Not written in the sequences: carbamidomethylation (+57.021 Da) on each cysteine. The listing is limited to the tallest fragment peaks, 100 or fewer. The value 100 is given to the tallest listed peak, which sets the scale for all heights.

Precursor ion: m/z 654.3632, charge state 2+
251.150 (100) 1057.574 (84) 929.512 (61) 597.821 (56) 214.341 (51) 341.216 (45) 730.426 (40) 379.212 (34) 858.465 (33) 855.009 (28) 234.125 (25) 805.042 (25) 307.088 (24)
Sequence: IHQAQAAAAK[Lactyl]AR (confidence 0.35)
Assignments:
mz,ion
730.426,y7
858.465,y8
929.512,y9
1057.574,y10
597.821,y11(2+)
251.150,b2
379.212,b3

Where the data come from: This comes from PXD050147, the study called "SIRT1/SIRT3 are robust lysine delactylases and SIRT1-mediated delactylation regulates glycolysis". Organism(s): Homo sapiens. Experimental condition: strain: HepG2; material: cells; health: hepatoblastoma; genotype: SIRT1 knockout; extract: lysine lactylation peptide enrichment (pan anti-Kla). The proteins underwent trypsin digestion. Acquired on Q Exactive HF with HCD.